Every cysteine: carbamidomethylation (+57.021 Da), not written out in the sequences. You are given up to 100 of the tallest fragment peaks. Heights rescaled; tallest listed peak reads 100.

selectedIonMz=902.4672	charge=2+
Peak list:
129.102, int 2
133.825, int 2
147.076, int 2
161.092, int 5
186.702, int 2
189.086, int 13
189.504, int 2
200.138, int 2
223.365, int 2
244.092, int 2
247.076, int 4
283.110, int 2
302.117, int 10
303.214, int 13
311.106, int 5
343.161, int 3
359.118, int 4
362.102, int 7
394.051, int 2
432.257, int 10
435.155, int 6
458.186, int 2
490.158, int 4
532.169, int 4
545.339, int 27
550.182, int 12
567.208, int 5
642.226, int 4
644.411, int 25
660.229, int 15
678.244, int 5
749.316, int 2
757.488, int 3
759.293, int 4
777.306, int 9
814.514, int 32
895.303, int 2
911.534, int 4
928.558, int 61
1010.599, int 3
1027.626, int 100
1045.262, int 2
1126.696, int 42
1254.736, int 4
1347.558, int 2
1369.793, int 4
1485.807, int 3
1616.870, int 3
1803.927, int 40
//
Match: TSMDDQVVNGIVLERK
Confidence: 0.99
Mods: none | Error: +0.1 ppm | Explained intensity: 91% | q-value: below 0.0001 | Source protein: Putative chaperonin Hsp60/Cpn60/TCP-1 (NVIE_014730, A0A060HGG3) | Residues: 206-221 | Order taken from the database: T1-S2, M3-D4, R15-K16
Peak assignments:
129.102 y(1)-H2O
161.092 a(2)
189.086 b(2)
244.092 internal-DQ
247.076 internal-MD
302.117 b(3)-H2O
303.214 y(2)
343.161 internal-DQV
359.118 internal-DDQ
362.102 internal-MDD
432.257 y(3)
435.155 b(4)
458.186 internal-DDQV
490.158 internal-MDDQ
532.169 b(5)-H2O
545.339 y(4)
550.182 b(5)
644.411 y(5)
660.229 b(6)-H2O
678.244 b(6)
749.316 a(7)
757.488 y(6)
759.293 b(7)-H2O
777.306 b(7)
814.514 y(7)
911.534 y(8)-NH3
928.558 y(8)
1010.599 y(9)-NH3
1027.626 y(9)
1126.696 y(10)
1369.793 y(12)
1803.927 precursor

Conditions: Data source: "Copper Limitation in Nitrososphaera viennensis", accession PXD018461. The sample comes from Nitrososphaera viennensis EN76. The study examines how the soil ammonia-oxidizing archaeon Nitrososphaera viennensis responds to copper limitation induced by the chelator TETA. Transcriptomics compared copper-limited and copper-replete cultures. Proteomics covered only two copper-limited cultures harvested on day 13, with no control proteomes. The sample: strain: EN76; material: cells; treatment: copper limitation (TETA chelator); time: 13 days; extract: TRIzol protein extract. Digestion was done with trypsin. The spectra were recorded on Q Exactive Plus. The software merged each recognised isotope cluster into one peak at charge 1.